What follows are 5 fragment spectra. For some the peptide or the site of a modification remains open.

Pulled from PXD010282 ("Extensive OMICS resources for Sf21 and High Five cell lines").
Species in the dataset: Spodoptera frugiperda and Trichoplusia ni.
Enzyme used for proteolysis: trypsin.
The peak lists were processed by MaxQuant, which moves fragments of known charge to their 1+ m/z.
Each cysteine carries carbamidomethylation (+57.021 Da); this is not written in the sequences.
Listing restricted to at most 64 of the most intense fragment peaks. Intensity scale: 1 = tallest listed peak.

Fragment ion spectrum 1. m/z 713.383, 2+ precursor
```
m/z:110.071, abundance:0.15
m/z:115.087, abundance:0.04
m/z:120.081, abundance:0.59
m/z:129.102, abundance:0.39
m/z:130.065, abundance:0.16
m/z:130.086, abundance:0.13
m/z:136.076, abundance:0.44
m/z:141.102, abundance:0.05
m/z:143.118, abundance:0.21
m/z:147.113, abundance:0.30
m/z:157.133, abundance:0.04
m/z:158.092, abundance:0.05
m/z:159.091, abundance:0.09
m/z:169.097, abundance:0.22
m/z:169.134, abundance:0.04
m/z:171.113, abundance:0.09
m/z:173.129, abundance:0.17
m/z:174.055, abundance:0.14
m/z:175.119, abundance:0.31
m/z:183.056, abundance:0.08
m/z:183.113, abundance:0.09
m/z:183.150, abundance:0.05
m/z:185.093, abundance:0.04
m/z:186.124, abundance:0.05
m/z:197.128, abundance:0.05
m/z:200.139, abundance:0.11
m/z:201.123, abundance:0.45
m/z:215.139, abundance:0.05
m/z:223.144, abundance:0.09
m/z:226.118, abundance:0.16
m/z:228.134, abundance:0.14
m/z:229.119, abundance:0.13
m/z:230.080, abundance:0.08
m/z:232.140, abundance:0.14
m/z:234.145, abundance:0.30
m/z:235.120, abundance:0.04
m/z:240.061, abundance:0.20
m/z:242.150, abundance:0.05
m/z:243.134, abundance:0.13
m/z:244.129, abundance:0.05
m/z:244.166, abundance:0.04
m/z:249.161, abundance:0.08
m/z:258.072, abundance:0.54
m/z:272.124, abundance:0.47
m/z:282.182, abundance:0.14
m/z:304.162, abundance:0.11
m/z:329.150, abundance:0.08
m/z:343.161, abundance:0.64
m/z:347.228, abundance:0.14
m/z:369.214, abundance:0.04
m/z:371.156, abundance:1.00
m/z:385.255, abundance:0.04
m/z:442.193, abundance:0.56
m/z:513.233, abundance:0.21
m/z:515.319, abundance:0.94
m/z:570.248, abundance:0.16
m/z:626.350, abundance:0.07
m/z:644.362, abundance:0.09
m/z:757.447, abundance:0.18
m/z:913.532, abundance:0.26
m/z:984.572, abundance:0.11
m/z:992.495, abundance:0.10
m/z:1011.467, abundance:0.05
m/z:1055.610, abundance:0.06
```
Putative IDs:
  [Formyl]-DNLAAGVLEPAISK	0.90
Fragment ions:
```
m/z:110.071, abundance:0.15, ion:?
m/z:115.087, abundance:0.04, ion:?
m/z:120.081, abundance:0.59, ion:?
m/z:129.102, abundance:0.39, ion:y1-H2O
m/z:130.065, abundance:0.16, ion:?
m/z:130.086, abundance:0.13, ion:y1-NH3
m/z:136.076, abundance:0.44, ion:?
m/z:141.102, abundance:0.05, ion:PA-CO internal
m/z:143.118, abundance:0.21, ion:?
m/z:147.113, abundance:0.30, ion:y1
m/z:157.133, abundance:0.04, ion:?
m/z:158.092, abundance:0.05, ion:?
m/z:159.091, abundance:0.09, ion:?
m/z:169.097, abundance:0.22, ion:PA internal
m/z:169.134, abundance:0.04, ion:?
m/z:171.113, abundance:0.09, ion:?
m/z:173.129, abundance:0.17, ion:IS-CO internal
m/z:174.055, abundance:0.14, ion:?
m/z:175.119, abundance:0.31, ion:?
m/z:183.056, abundance:0.08, ion:?
m/z:183.113, abundance:0.09, ion:IS-H2O internal
m/z:183.150, abundance:0.05, ion:?
m/z:185.093, abundance:0.04, ion:?
m/z:186.124, abundance:0.05, ion:?
m/z:197.128, abundance:0.05, ion:?
m/z:200.139, abundance:0.11, ion:NL-CO internal
m/z:201.123, abundance:0.45, ion:IS internal
m/z:215.139, abundance:0.05, ion:LE-CO internal
m/z:223.144, abundance:0.09, ion:?
m/z:226.118, abundance:0.16, ion:?
m/z:228.134, abundance:0.14, ion:NL internal
m/z:229.119, abundance:0.13, ion:?
m/z:230.080, abundance:0.08, ion:a2
m/z:232.140, abundance:0.14, ion:?
m/z:234.145, abundance:0.30, ion:y2
m/z:235.120, abundance:0.04, ion:?
m/z:240.061, abundance:0.20, ion:b2-H2O
m/z:242.150, abundance:0.05, ion:?
m/z:243.134, abundance:0.13, ion:LE internal
m/z:244.129, abundance:0.05, ion:?
m/z:244.166, abundance:0.04, ion:?
m/z:249.161, abundance:0.08, ion:?
m/z:258.072, abundance:0.54, ion:b2
m/z:272.124, abundance:0.47, ion:?
m/z:282.182, abundance:0.14, ion:PAI internal
m/z:304.162, abundance:0.11, ion:?
m/z:329.150, abundance:0.08, ion:?
m/z:343.161, abundance:0.64, ion:a3
m/z:347.228, abundance:0.14, ion:y3
m/z:369.214, abundance:0.04, ion:PAIS internal
m/z:371.156, abundance:1.00, ion:b3
m/z:385.255, abundance:0.04, ion:?
m/z:442.193, abundance:0.56, ion:b4
m/z:513.233, abundance:0.21, ion:b5
m/z:515.319, abundance:0.94, ion:y5
m/z:570.248, abundance:0.16, ion:b6
m/z:626.350, abundance:0.07, ion:y6-H2O
m/z:644.362, abundance:0.09, ion:y6
m/z:757.447, abundance:0.18, ion:y7
m/z:913.532, abundance:0.26, ion:y9
m/z:984.572, abundance:0.11, ion:y10
m/z:992.495, abundance:0.10, ion:?
m/z:1011.467, abundance:0.05, ion:?
m/z:1055.610, abundance:0.06, ion:y11
```

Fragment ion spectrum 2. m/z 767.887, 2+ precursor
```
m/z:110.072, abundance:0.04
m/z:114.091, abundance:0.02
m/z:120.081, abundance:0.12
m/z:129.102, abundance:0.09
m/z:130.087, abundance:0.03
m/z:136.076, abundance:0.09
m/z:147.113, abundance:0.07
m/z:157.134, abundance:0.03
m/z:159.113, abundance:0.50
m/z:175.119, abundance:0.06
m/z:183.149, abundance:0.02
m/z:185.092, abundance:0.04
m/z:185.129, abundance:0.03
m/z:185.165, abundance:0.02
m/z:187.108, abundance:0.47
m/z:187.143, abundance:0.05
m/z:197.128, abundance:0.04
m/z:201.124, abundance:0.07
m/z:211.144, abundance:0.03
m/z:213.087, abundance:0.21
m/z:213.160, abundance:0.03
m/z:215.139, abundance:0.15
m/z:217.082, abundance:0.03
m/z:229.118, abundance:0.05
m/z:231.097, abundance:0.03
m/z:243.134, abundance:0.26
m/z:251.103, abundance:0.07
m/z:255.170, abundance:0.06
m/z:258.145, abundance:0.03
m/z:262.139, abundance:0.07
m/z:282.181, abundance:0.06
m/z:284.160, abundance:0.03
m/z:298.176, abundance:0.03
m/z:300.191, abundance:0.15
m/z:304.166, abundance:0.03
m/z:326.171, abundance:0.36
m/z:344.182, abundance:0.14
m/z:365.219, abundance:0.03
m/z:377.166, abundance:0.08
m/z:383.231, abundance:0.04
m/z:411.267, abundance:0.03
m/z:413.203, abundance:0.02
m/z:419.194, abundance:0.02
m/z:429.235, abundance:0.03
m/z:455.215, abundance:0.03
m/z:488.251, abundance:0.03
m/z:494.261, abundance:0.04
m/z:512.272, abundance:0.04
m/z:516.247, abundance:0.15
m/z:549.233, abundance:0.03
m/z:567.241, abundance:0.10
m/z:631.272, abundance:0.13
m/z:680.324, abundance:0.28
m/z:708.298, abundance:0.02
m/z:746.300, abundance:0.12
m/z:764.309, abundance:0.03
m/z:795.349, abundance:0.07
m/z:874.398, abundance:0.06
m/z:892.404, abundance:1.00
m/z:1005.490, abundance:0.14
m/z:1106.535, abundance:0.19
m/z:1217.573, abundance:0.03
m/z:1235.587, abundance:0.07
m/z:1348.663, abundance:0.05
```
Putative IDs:
  SVLETLPDLW[Trp->Kynurenin]DDK	0.90
Fragment ions:
```
m/z:110.072, abundance:0.04, ion:?
m/z:114.091, abundance:0.02, ion:?
m/z:120.081, abundance:0.12, ion:?
m/z:129.102, abundance:0.09, ion:y1-H2O
m/z:130.087, abundance:0.03, ion:y1-NH3
m/z:136.076, abundance:0.09, ion:?
m/z:147.113, abundance:0.07, ion:y1
m/z:157.134, abundance:0.03, ion:?
m/z:159.113, abundance:0.50, ion:a2
m/z:175.119, abundance:0.06, ion:?
m/z:183.149, abundance:0.02, ion:LP-CO internal
m/z:185.092, abundance:0.04, ion:PD-CO internal
m/z:185.129, abundance:0.03, ion:?
m/z:185.165, abundance:0.02, ion:VL-CO internal
m/z:187.108, abundance:0.47, ion:b2
m/z:187.143, abundance:0.05, ion:TL-CO internal
m/z:197.128, abundance:0.04, ion:TL-H2O internal
m/z:201.124, abundance:0.07, ion:DL-CO internal
m/z:211.144, abundance:0.03, ion:LP internal
m/z:213.087, abundance:0.21, ion:PD internal
m/z:213.160, abundance:0.03, ion:VL internal
m/z:215.139, abundance:0.15, ion:TL internal
m/z:217.082, abundance:0.03, ion:?
m/z:229.118, abundance:0.05, ion:DL internal
m/z:231.097, abundance:0.03, ion:ET internal
m/z:243.134, abundance:0.26, ion:LE internal
m/z:251.103, abundance:0.07, ion:?
m/z:255.170, abundance:0.06, ion:?
m/z:258.145, abundance:0.03, ion:?
m/z:262.139, abundance:0.07, ion:y2
m/z:282.181, abundance:0.06, ion:b3-H2O
m/z:284.160, abundance:0.03, ion:?
m/z:298.176, abundance:0.03, ion:?
m/z:300.191, abundance:0.15, ion:b3
m/z:304.166, abundance:0.03, ion:LW[Trp->Kynurenin] internal
m/z:326.171, abundance:0.36, ion:LPD internal
m/z:344.182, abundance:0.14, ion:LET internal
m/z:365.219, abundance:0.03, ion:?
m/z:377.166, abundance:0.08, ion:y3
m/z:383.231, abundance:0.04, ion:?
m/z:411.267, abundance:0.03, ion:?
m/z:413.203, abundance:0.02, ion:?
m/z:419.194, abundance:0.02, ion:DLW[Trp->Kynurenin] internal
m/z:429.235, abundance:0.03, ion:b4
m/z:455.215, abundance:0.03, ion:?
m/z:488.251, abundance:0.03, ion:?
m/z:494.261, abundance:0.04, ion:?
m/z:512.272, abundance:0.04, ion:b5-H2O
m/z:516.247, abundance:0.15, ion:PDLW[Trp->Kynurenin] internal
m/z:549.233, abundance:0.03, ion:y4-H2O
m/z:567.241, abundance:0.10, ion:y4
m/z:631.272, abundance:0.13, ion:PDLW[Trp->Kynurenin]D internal
m/z:680.324, abundance:0.28, ion:y5
m/z:708.298, abundance:0.02, ion:?
m/z:746.300, abundance:0.12, ion:PDLW[Trp->Kynurenin]DD internal
m/z:764.309, abundance:0.03, ion:?
m/z:795.349, abundance:0.07, ion:y6
m/z:874.398, abundance:0.06, ion:y7-H2O
m/z:892.404, abundance:1.00, ion:y7
m/z:1005.490, abundance:0.14, ion:y8
m/z:1106.535, abundance:0.19, ion:y9
m/z:1217.573, abundance:0.03, ion:y10-H2O
m/z:1235.587, abundance:0.07, ion:y10
m/z:1348.663, abundance:0.05, ion:y11
```

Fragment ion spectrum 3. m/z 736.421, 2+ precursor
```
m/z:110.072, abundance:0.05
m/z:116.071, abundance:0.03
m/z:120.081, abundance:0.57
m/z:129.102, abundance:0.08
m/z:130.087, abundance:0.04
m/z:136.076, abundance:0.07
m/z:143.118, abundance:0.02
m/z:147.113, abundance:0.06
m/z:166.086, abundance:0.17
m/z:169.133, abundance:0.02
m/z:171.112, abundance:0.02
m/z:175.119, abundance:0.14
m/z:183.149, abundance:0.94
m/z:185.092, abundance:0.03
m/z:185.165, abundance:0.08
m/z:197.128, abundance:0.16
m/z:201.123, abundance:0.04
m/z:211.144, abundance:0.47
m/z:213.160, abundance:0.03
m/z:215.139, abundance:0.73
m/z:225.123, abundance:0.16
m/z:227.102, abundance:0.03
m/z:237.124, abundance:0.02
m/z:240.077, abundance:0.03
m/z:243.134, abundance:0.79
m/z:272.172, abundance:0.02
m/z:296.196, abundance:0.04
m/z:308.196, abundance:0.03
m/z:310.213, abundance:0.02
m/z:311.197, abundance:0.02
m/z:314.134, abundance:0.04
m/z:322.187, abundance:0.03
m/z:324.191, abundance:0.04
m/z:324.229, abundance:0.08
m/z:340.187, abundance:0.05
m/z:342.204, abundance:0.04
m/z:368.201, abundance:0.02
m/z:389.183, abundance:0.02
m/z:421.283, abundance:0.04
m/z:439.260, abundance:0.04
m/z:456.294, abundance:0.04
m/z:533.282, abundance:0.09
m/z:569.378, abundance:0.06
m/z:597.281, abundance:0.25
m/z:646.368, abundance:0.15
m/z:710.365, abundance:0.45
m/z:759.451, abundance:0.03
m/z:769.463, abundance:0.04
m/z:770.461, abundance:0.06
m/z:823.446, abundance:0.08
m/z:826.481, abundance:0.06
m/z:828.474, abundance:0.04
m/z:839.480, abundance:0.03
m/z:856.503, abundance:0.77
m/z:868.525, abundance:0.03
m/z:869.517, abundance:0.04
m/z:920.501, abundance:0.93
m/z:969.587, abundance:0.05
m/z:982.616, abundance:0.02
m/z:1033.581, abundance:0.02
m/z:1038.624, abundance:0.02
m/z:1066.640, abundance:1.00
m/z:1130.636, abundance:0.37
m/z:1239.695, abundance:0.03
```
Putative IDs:
  ELVPLPILGAM[Oxidation]FR	0.75
Fragment ions:
```
m/z:110.072, abundance:0.05, ion:?
m/z:116.071, abundance:0.03, ion:?
m/z:120.081, abundance:0.57, ion:imm F
m/z:129.102, abundance:0.08, ion:?
m/z:130.087, abundance:0.04, ion:?
m/z:136.076, abundance:0.07, ion:?
m/z:143.118, abundance:0.02, ion:LG-CO internal
m/z:147.113, abundance:0.06, ion:?
m/z:166.086, abundance:0.17, ion:?
m/z:169.133, abundance:0.02, ion:VP-CO internal
m/z:171.112, abundance:0.02, ion:LG internal
m/z:175.119, abundance:0.14, ion:y1
m/z:183.149, abundance:0.94, ion:PL-CO internal
m/z:185.092, abundance:0.03, ion:?
m/z:185.165, abundance:0.08, ion:LV-CO internal
m/z:197.128, abundance:0.16, ion:VP internal
m/z:201.123, abundance:0.04, ion:?
m/z:211.144, abundance:0.47, ion:PL internal
m/z:213.160, abundance:0.03, ion:LV internal
m/z:215.139, abundance:0.73, ion:a2
m/z:225.123, abundance:0.16, ion:b2-H2O
m/z:227.102, abundance:0.03, ion:?
m/z:237.124, abundance:0.02, ion:?
m/z:240.077, abundance:0.03, ion:?
m/z:243.134, abundance:0.79, ion:b2
m/z:272.172, abundance:0.02, ion:?
m/z:296.196, abundance:0.04, ion:?
m/z:308.196, abundance:0.03, ion:PLP internal
m/z:310.213, abundance:0.02, ion:LVP internal
m/z:311.197, abundance:0.02, ion:?
m/z:314.134, abundance:0.04, ion:?
m/z:322.187, abundance:0.03, ion:y2
m/z:324.191, abundance:0.04, ion:b3-H2O
m/z:324.229, abundance:0.08, ion:LPI internal
m/z:340.187, abundance:0.05, ion:?
m/z:342.204, abundance:0.04, ion:b3
m/z:368.201, abundance:0.02, ion:?
m/z:389.183, abundance:0.02, ion:LGAM[Oxidation] internal
m/z:421.283, abundance:0.04, ion:PLPI internal
m/z:439.260, abundance:0.04, ion:b4
m/z:456.294, abundance:0.04, ion:?
m/z:533.282, abundance:0.09, ion:y5-CH4SO
m/z:569.378, abundance:0.06, ion:?
m/z:597.281, abundance:0.25, ion:y5
m/z:646.368, abundance:0.15, ion:y6-CH4SO
m/z:710.365, abundance:0.45, ion:y6
m/z:759.451, abundance:0.03, ion:y7-CH4SO
m/z:769.463, abundance:0.04, ion:?
m/z:770.461, abundance:0.06, ion:?
m/z:823.446, abundance:0.08, ion:y7
m/z:826.481, abundance:0.06, ion:?
m/z:828.474, abundance:0.04, ion:?
m/z:839.480, abundance:0.03, ion:?
m/z:856.503, abundance:0.77, ion:y8-CH4SO
m/z:868.525, abundance:0.03, ion:?
m/z:869.517, abundance:0.04, ion:?
m/z:920.501, abundance:0.93, ion:y8
m/z:969.587, abundance:0.05, ion:y9-CH4SO
m/z:982.616, abundance:0.02, ion:?
m/z:1033.581, abundance:0.02, ion:y9
m/z:1038.624, abundance:0.02, ion:?
m/z:1066.640, abundance:1.00, ion:y10-CH4SO
m/z:1130.636, abundance:0.37, ion:y10
m/z:1239.695, abundance:0.03, ion:?
```

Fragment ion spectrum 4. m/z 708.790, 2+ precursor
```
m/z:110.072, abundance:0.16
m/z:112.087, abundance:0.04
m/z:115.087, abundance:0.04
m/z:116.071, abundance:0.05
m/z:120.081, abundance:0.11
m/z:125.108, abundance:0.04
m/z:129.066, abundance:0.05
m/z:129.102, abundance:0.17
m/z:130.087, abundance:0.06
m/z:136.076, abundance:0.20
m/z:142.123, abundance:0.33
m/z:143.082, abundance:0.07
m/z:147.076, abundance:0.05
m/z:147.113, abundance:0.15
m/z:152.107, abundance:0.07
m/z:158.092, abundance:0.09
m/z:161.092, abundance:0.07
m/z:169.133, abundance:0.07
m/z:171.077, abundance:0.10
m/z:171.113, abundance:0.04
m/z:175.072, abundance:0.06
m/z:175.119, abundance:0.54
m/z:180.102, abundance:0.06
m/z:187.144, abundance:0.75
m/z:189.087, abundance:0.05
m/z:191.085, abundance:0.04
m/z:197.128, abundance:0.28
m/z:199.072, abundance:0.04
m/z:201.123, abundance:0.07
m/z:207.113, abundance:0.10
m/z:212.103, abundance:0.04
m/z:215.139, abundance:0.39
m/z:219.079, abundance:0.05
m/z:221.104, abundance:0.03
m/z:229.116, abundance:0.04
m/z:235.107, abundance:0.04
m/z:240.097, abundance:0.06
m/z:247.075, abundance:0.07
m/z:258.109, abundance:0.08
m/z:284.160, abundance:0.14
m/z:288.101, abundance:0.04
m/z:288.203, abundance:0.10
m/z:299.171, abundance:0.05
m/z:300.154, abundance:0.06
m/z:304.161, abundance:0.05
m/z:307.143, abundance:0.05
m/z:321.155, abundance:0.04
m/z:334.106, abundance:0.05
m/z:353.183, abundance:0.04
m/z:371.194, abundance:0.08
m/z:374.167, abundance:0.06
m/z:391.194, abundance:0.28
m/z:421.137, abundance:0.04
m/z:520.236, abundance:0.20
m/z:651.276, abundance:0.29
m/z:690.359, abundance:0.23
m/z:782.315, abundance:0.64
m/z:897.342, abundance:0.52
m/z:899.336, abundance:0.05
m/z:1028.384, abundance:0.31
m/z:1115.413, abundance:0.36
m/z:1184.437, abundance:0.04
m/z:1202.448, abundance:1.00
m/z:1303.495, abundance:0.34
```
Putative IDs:
  ITSSMDMMESER	0.90
Fragment ions:
```
m/z:110.072, abundance:0.16, ion:?
m/z:112.087, abundance:0.04, ion:imm R-NH3
m/z:115.087, abundance:0.04, ion:?
m/z:116.071, abundance:0.05, ion:?
m/z:120.081, abundance:0.11, ion:?
m/z:125.108, abundance:0.04, ion:?
m/z:129.066, abundance:0.05, ion:?
m/z:129.102, abundance:0.17, ion:?
m/z:130.087, abundance:0.06, ion:?
m/z:136.076, abundance:0.20, ion:?
m/z:142.123, abundance:0.33, ion:?
m/z:143.082, abundance:0.07, ion:?
m/z:147.076, abundance:0.05, ion:SS-CO internal
m/z:147.113, abundance:0.15, ion:?
m/z:152.107, abundance:0.07, ion:?
m/z:158.092, abundance:0.09, ion:y1-NH3
m/z:161.092, abundance:0.07, ion:TS-CO internal
m/z:169.133, abundance:0.07, ion:?
m/z:171.077, abundance:0.10, ion:TS-H2O internal
m/z:171.113, abundance:0.04, ion:?
m/z:175.072, abundance:0.06, ion:SS internal
m/z:175.119, abundance:0.54, ion:y1
m/z:180.102, abundance:0.06, ion:?
m/z:187.144, abundance:0.75, ion:a2
m/z:189.087, abundance:0.05, ion:TS internal
m/z:191.085, abundance:0.04, ion:SM-CO internal
m/z:197.128, abundance:0.28, ion:b2-H2O
m/z:199.072, abundance:0.04, ion:?
m/z:201.123, abundance:0.07, ion:?
m/z:207.113, abundance:0.10, ion:?
m/z:212.103, abundance:0.04, ion:?
m/z:215.139, abundance:0.39, ion:b2
m/z:219.079, abundance:0.05, ion:SM internal
m/z:221.104, abundance:0.03, ion:?
m/z:229.116, abundance:0.04, ion:?
m/z:235.107, abundance:0.04, ion:?
m/z:240.097, abundance:0.06, ion:?
m/z:247.075, abundance:0.07, ion:MD internal
m/z:258.109, abundance:0.08, ion:?
m/z:284.160, abundance:0.14, ion:b3-H2O
m/z:288.101, abundance:0.04, ion:?
m/z:288.203, abundance:0.10, ion:?
m/z:299.171, abundance:0.05, ion:?
m/z:300.154, abundance:0.06, ion:?
m/z:304.161, abundance:0.05, ion:y2
m/z:307.143, abundance:0.05, ion:?
m/z:321.155, abundance:0.04, ion:?
m/z:334.106, abundance:0.05, ion:SMD internal
m/z:353.183, abundance:0.04, ion:?
m/z:371.194, abundance:0.08, ion:b4-H2O
m/z:374.167, abundance:0.06, ion:y3-NH3
m/z:391.194, abundance:0.28, ion:y3
m/z:421.137, abundance:0.04, ion:SSMD internal
m/z:520.236, abundance:0.20, ion:?
m/z:651.276, abundance:0.29, ion:y5
m/z:690.359, abundance:0.23, ion:?
m/z:782.315, abundance:0.64, ion:y6
m/z:897.342, abundance:0.52, ion:b8
m/z:899.336, abundance:0.05, ion:?
m/z:1028.384, abundance:0.31, ion:y8
m/z:1115.413, abundance:0.36, ion:y9
m/z:1184.437, abundance:0.04, ion:y10-H2O
m/z:1202.448, abundance:1.00, ion:y10
m/z:1303.495, abundance:0.34, ion:y11
```

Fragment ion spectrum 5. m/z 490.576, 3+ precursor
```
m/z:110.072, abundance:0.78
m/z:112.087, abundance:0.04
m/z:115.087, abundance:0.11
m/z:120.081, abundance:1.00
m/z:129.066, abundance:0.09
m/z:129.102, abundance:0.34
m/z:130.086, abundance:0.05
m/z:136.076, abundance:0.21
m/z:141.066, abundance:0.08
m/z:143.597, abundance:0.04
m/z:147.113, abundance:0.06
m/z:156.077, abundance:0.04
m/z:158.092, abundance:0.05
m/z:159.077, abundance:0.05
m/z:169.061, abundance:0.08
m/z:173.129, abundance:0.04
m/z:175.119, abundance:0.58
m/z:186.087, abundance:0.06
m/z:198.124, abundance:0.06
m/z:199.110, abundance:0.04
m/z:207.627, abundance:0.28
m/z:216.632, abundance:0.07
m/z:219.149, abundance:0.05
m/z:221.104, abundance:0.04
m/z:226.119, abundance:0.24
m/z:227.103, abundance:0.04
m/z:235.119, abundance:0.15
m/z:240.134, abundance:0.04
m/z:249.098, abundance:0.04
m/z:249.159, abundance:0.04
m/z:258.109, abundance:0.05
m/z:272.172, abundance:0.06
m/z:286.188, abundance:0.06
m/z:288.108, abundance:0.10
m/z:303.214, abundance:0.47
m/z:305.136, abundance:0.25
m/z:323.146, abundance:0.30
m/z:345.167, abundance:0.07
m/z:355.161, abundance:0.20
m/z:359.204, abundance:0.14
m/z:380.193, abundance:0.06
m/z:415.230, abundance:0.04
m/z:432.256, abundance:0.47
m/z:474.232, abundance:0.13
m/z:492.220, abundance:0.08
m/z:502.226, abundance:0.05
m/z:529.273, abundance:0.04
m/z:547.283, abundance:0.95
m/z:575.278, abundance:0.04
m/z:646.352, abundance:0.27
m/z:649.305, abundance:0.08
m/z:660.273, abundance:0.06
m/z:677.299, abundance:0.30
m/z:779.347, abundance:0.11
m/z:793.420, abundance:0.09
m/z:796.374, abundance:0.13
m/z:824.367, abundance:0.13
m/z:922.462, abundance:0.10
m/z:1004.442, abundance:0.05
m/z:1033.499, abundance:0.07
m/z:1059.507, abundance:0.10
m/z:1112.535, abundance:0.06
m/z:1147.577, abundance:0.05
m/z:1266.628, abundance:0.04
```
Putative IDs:
  GQHPQEFVN[Deamidated]EKR	0.99
Fragment ions:
```
m/z:110.072, abundance:0.78, ion:imm H
m/z:112.087, abundance:0.04, ion:imm R-NH3
m/z:115.087, abundance:0.11, ion:?
m/z:120.081, abundance:1.00, ion:imm F
m/z:129.066, abundance:0.09, ion:?
m/z:129.102, abundance:0.34, ion:?
m/z:130.086, abundance:0.05, ion:?
m/z:136.076, abundance:0.21, ion:?
m/z:141.066, abundance:0.08, ion:?
m/z:143.597, abundance:0.04, ion:y2-NH3^2
m/z:147.113, abundance:0.06, ion:?
m/z:156.077, abundance:0.04, ion:?
m/z:158.092, abundance:0.05, ion:a2
m/z:159.077, abundance:0.05, ion:?
m/z:169.061, abundance:0.08, ion:b2-NH3
m/z:173.129, abundance:0.04, ion:?
m/z:175.119, abundance:0.58, ion:y1
m/z:186.087, abundance:0.06, ion:b2
m/z:198.124, abundance:0.06, ion:PQ-CO internal
m/z:199.110, abundance:0.04, ion:?
m/z:207.627, abundance:0.28, ion:y3-H2O^2
m/z:216.632, abundance:0.07, ion:y3^2
m/z:219.149, abundance:0.05, ion:?
m/z:221.104, abundance:0.04, ion:?
m/z:226.119, abundance:0.24, ion:PQ internal
m/z:227.103, abundance:0.04, ion:?
m/z:235.119, abundance:0.15, ion:HP internal
m/z:240.134, abundance:0.04, ion:?
m/z:249.098, abundance:0.04, ion:?
m/z:249.159, abundance:0.04, ion:?
m/z:258.109, abundance:0.05, ion:QE internal
m/z:272.172, abundance:0.06, ion:?
m/z:286.188, abundance:0.06, ion:y2-NH3
m/z:288.108, abundance:0.10, ion:?
m/z:303.214, abundance:0.47, ion:y2
m/z:305.136, abundance:0.25, ion:b3-H2O
m/z:323.146, abundance:0.30, ion:b3
m/z:345.167, abundance:0.07, ion:?
m/z:355.161, abundance:0.20, ion:PQE internal
m/z:359.204, abundance:0.14, ion:?
m/z:380.193, abundance:0.06, ion:?
m/z:415.230, abundance:0.04, ion:y3-NH3
m/z:432.256, abundance:0.47, ion:y3
m/z:474.232, abundance:0.13, ion:?
m/z:492.220, abundance:0.08, ion:HPQE internal
m/z:502.226, abundance:0.05, ion:PQEF internal
m/z:529.273, abundance:0.04, ion:y4-H2O
m/z:547.283, abundance:0.95, ion:y4
m/z:575.278, abundance:0.04, ion:?
m/z:646.352, abundance:0.27, ion:y5
m/z:649.305, abundance:0.08, ion:a6
m/z:660.273, abundance:0.06, ion:b6-NH3
m/z:677.299, abundance:0.30, ion:b6
m/z:779.347, abundance:0.11, ion:?
m/z:793.420, abundance:0.09, ion:y6
m/z:796.374, abundance:0.13, ion:a7
m/z:824.367, abundance:0.13, ion:b7
m/z:922.462, abundance:0.10, ion:y7
m/z:1004.442, abundance:0.05, ion:?
m/z:1033.499, abundance:0.07, ion:y8-NH3
m/z:1059.507, abundance:0.10, ion:?
m/z:1112.535, abundance:0.06, ion:?
m/z:1147.577, abundance:0.05, ion:y9
m/z:1266.628, abundance:0.04, ion:y10-H2O
```